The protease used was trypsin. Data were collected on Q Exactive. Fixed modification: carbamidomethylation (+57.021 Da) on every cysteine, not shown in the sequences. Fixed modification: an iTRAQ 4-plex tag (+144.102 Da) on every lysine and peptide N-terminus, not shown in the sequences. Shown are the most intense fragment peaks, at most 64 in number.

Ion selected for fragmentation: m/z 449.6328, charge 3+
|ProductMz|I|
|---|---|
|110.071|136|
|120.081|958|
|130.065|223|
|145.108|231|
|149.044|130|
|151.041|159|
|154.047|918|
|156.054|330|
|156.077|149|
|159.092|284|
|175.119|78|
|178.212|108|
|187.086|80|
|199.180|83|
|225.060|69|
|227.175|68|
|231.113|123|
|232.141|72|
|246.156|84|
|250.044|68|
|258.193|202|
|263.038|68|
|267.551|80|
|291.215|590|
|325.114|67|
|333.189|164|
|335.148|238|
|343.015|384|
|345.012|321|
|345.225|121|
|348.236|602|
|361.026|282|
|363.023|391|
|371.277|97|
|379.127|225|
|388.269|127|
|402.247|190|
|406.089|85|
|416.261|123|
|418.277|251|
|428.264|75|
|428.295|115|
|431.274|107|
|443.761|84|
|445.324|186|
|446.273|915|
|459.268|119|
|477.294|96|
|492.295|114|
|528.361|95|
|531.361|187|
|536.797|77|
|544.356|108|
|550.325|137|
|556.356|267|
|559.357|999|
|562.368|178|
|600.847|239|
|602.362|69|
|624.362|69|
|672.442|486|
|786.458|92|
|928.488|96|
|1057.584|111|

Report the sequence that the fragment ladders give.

Precursor m/z = 449.6328, charge = 3+, neutral mass = 1345.877 Da.

y-ion ladder, read starting at the C-terminus, from H2O plus a proton (19.018):
y1 291.215: +272.197 = K(+144.10)
y2 348.236: +57.021 = G
y4 562.368: +214.132 = a gap that could be L/I + T
Difference between MH+ and the last y ion: 784.52 = a gap of unknown composition

The b series goes from the N-terminus, and its starting value is a proton (1.007):
b1 232.141: +231.134 = S with the terminal +144.10
b2 333.189: +101.048 = T
b3 446.273: +113.084 = L/I
b4 559.357: +113.084 = L/I
b5 672.442: +113.085 = L/I

The complement of y 562.368 lies 113.08 from b 672.442: L/I

What the steps support is STLLLL[gap 214.132]GK; they leave the rest open. L stands for leucine or isoleucine, which have the same mass.

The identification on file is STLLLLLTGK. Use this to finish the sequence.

- LT: calculated 214.132, observed 214.132
The whole peptide comes to 1345.879 Da, against 1345.877 measured.

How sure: 0.99
What each peak is: 291.22 is y1, 348.24 is y2, 562.37 is y4, 232.14 is b1, 333.19 is b2, 446.27 is b3, 559.36 is b4, 672.44 is b5, 431.27 is y3-H2O, 544.36 is y4-H2O, 428.26 is b3-H2O, 418.28 is a3, 531.36 is a4, 145.11 is cleaved tag